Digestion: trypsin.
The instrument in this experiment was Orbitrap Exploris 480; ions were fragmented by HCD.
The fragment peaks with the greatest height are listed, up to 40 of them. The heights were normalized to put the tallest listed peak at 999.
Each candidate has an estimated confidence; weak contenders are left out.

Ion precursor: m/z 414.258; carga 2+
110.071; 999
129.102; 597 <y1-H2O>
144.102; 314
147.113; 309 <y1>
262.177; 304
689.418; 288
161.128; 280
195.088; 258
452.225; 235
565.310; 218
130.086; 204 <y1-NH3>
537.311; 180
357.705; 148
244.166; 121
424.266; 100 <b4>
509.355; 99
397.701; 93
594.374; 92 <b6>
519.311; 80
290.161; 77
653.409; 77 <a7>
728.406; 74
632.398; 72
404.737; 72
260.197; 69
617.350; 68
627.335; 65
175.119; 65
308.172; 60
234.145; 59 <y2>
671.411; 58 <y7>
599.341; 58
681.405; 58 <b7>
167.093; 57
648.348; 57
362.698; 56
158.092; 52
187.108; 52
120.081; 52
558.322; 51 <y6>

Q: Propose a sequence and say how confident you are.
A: RIPGIGSK, 99%

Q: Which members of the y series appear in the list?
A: y1, y2, y6 and y7.

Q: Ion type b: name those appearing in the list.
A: b4, b6 and b7.

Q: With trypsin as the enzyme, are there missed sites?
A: Uncut after R1; total 1.